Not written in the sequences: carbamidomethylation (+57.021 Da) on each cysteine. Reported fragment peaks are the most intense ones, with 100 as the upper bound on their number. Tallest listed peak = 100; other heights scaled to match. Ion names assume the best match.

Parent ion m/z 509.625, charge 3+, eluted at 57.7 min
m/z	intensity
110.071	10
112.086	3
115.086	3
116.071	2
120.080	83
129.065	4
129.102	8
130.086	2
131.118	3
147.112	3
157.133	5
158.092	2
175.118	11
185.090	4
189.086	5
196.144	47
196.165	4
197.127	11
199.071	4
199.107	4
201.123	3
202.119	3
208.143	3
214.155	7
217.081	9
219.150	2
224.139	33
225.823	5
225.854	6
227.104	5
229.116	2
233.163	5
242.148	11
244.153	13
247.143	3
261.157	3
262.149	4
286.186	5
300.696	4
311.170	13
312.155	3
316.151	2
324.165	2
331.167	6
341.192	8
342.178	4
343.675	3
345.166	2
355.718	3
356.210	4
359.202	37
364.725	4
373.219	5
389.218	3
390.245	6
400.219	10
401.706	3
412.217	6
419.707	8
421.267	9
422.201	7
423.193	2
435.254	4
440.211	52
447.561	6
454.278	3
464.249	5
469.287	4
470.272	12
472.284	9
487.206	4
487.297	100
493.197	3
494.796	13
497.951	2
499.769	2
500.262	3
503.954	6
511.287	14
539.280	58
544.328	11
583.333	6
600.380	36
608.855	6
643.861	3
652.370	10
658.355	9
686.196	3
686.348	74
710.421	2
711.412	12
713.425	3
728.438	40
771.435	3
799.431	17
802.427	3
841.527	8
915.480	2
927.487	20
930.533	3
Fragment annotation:
y1+	147.112
y3+	390.245
y4+	487.297
y4++	244.153
y5+	600.380
y5++	300.696
y6+	728.438
y6++	364.725
y7+	841.527
y7++	421.267
y8++	494.796
y9++	544.328
y10++	608.855
b2+	242.148
b3+	311.170
b4+	440.211
b5+	539.280
b6+	686.348
b7+	799.431
b8+	927.487
y1-H2O+	129.102
y1-NH3+	130.086
y2-NH3+	286.186
y3-NH3+	373.219
y4-H2O+	469.287
y4-NH3+	470.272
y6-H2O+	710.421
y6-NH3+	711.412
y6-H2O++	355.718
y6-NH3++	356.210
b2-H2O+	224.139
b4-H2O+	422.201
a2+	214.155
a4+	412.217
a5+	511.287
a6+	658.355
a7+	771.435
precursor-NH3+++	503.954
int. PS	185.090
int. S[Dehydrated]E	199.071
int. EV-CO	201.123
int. VF-CO	219.150
int. EV	229.116
int. FI-CO	233.163
int. VF	247.143
int. FI	261.157
int. LS[Dehydrated]E	312.155
int. PSR	341.192
int. FIQ	389.218
int. LPSR	454.278
imm. R-NH3	112.086
imm. F	120.080
Peptide call: QLS[Dehydrated]EVFIQLPSRK
Confidence in the match: possible, 55%
Other candidates: QLSE[Dehydrated]VFIQLPSRK (unlikely, 30%); something else (unlikely, 15%)

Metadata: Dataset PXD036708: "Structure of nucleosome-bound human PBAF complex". The biological material was derived from Homo sapiens. Recorded for this sample: strain: Expi293F; material: purified recombinant PBAF complex bound to acetylated nucleosome; treatment: DSS cross-linking with ADP-BeF3. Proteins were proteolysed with trypsin. MS instrument: Q Exactive | fragmentation: HCD.